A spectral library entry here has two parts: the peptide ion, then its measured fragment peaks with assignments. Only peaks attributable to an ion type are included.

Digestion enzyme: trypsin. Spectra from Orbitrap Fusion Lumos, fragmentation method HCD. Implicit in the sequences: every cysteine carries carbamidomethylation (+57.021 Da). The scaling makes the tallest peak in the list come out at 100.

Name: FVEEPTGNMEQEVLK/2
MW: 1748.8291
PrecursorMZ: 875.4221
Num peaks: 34
120.081 48 imm. F
129.103 9 y1-H2O+
130.087 5 y1-NH3+
147.113 12 y1+
171.113 6 int(PT-CO)
199.108 5 int(PT)
201.124 4 int(VE-CO)
219.150 100 a2+
229.119 8 int(VE)
231.098 6 int(EE-CO)
241.083 11 int(EE-H2O)
247.145 53 b2+
259.093 19 int(EE)
260.198 12 y2+
358.163 5 int(VEE)
359.267 5 y3+
370.173 4 int(PTGN)
376.188 31 b3+
477.236 4 a4+
488.310 6 y4+
505.231 10 b4+
614.806 4 y11-NH3++
616.369 8 y5+
623.313 29 y11++
745.411 10 y6+
990.495 5 y8+
1047.517 14 y9+
1148.564 9 y10+
1228.598 4 y11-NH3+
1245.617 59 y11+
1374.660 5 y12+
1375.664 5 y12+ iso1
1503.702 5 y13+
1504.707 5 y13+ iso1
Match confidence: confident

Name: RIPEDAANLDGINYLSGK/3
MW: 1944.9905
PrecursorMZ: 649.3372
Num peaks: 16
129.103 67 y1-H2O+
136.076 100 imm. Y
147.113 33 y1+
175.120 24 b3-H2O++
186.125 20 y2-H2O+
204.135 22 y2+
270.194 23 b2+
291.168 40 y3+
611.318 43 b5+
663.349 32 y6-H2O+
681.360 54 y6+
682.357 87 b6+
753.393 59 b7+
851.466 60 y8+
867.436 100 b8+
966.494 85 y9+
Match confidence: confident

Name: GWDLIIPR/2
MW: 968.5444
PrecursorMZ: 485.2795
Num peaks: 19
86.097 100 imm. L/I
88.040 5 imm. D
159.092 19 imm. W
175.120 15 y1+
199.181 7 int(LI-CO)
201.124 10 int(DL-CO)
216.114 42 a2+
227.176 4 int(LI)
229.119 4 int(DL)
244.109 44 b2+
255.146 10 y2-NH3+
272.173 22 y2+
342.204 3 int(DLI)
359.136 35 b3+
385.257 28 y3+
472.220 6 b4+
498.341 42 y4+
611.425 31 y5+
726.452 61 y6+
Match confidence: confident